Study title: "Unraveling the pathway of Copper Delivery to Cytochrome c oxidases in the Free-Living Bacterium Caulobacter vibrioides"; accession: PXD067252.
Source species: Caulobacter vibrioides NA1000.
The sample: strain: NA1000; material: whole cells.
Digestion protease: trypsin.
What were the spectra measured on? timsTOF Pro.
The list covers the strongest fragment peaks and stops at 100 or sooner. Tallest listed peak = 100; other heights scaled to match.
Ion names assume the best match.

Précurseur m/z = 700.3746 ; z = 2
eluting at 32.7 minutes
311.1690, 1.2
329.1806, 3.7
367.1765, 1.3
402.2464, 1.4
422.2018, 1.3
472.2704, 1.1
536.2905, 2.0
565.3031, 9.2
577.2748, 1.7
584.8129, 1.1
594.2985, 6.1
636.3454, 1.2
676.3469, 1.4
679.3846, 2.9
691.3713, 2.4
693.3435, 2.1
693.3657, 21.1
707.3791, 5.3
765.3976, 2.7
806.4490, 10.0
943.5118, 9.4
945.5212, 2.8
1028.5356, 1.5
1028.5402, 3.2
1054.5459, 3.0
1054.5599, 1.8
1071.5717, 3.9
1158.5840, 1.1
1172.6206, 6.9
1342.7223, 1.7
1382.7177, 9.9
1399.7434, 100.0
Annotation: b4-H2O (311.1690) | b4 (329.1806) | y3 (402.2464) | y9(2+) (536.2905) | y4 (565.3031) | b6-NH3 (577.2748) | b6 (594.2985) | y5 (636.3454) | y6-NH3 (676.3469) | a7 (679.3846) | parent-H2O(2+) (691.3713) | y6 (693.3657) | b7 (707.3791) | y7 (806.4490) | y8 (943.5118) | y9-NH3 (1054.5459) | y9 (1071.5717) | y10 (1172.6206) | y12 (1342.7223) | parent (1399.7434)
Proposed peptide: GGITQHIGAYQVR [0.99]
Modifications: none
Formula: C61H98N20O18
Intensity explained: 87%
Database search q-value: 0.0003
Protein match: Translation initiation factor IF-2 (infB, Q9AC25)
Protein positions: 538-550
Taxon: Caulobacter vibrioides
Precursor neutral mass: 1398.735 Da
Specificity: one end was not made by the enzyme
Order taken from the database: G2-I3, Q11-R13